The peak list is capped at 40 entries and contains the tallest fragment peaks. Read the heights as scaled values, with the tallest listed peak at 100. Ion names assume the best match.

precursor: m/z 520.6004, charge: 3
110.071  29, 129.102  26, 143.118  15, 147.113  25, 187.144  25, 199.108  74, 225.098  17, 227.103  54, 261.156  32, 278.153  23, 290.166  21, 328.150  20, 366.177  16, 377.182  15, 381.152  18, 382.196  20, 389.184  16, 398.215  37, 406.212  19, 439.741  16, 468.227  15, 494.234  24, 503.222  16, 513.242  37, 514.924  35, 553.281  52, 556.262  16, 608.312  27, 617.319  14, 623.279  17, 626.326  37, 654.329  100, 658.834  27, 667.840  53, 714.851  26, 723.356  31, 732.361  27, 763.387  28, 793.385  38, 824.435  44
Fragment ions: 147.11: y1 +K, 278.15: y2 +M, 406.21: y3 +Q, 553.28: y4 +F, 654.33: y5 +T, 824.44: y7 +GL, 366.18: b3 +LN[+0.9840]H, 494.23: b4 +Q, 793.39: b7 +LEG, 129.10: y1-H2O, 389.18: y3-NH3, 714.85: y12-H2O++, 514.92: p-NH3+++, 377.18: internal TFQ, 381.15: internal N[+0.9840]HQ, 110.07: Imm-H
Top hit: LN[+0.9840]HQLEGLTFQMK (confidence 0.90)
Chemical formula: C69H110N18O21S; Mass error: -1.3 ppm; Intensity explained: 43%; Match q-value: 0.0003

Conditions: The sample comes from Homo sapiens. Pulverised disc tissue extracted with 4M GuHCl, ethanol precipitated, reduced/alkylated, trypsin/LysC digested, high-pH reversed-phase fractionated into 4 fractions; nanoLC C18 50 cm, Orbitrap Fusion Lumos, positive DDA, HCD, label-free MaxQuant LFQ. Recorded for this sample: material: intervertebral disc; extract: 4M guanidine hydrochloride extract, tryptic peptides; fraction: high pH reversed-phase fraction 2. For digestion, trypsin was used. MS/MS on Orbitrap Fusion Lumos, fragmentation by HCD.